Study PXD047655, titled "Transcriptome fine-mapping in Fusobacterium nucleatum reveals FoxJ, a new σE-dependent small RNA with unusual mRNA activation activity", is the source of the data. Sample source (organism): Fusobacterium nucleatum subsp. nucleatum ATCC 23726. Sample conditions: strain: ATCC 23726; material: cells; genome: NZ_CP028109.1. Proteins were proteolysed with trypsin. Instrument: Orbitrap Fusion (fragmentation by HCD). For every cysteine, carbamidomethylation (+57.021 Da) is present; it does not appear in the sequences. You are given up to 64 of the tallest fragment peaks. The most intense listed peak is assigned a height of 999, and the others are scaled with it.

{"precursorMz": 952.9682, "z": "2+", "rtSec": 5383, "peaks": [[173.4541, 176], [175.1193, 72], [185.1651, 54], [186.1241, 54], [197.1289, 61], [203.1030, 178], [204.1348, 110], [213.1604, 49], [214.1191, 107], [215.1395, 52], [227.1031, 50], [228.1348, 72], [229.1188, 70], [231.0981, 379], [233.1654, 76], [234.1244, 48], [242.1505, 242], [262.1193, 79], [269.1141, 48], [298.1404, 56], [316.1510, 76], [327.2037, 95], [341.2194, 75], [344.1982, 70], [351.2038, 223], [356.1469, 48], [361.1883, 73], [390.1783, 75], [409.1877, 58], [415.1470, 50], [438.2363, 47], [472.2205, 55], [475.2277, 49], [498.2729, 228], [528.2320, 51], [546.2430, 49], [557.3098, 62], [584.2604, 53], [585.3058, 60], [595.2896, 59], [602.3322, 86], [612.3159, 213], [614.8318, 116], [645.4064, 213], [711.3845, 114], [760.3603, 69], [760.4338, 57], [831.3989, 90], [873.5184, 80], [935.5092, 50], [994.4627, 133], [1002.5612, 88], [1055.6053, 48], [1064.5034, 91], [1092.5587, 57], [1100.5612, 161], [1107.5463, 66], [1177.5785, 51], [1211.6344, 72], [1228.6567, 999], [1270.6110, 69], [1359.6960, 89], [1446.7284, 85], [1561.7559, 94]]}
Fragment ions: a2 = 203.1030; b2 = 231.0981; internal-IDS-H2O = 298.1404; internal-IDS = 316.1510; internal-PEE = 356.1469; b5-H2O = 528.2320; b5 = 546.2430; internal-PEELD = 584.2604; y10 2+ = 614.8318; y5 = 645.4064; y6 = 760.4338; y7 = 873.5184; y8 = 1002.5612; y10-NH3 = 1211.6344; y10 = 1228.6567; y11 = 1359.6960; y12 = 1446.7284; y13 = 1561.7559
Top candidate: TEIDSMPEELDQLTRK
Match confidence: near certain
Next best: none found
Molecular formula: C79H133N21O31S | Mass error: +1.1 ppm | Matched intensity: 41% | Bonds covered: 9 of 15 | Protein's organism: Fusobacterium nucleatum | Order not shown by the fragments: T1-E2, P7-E8, Q12-K16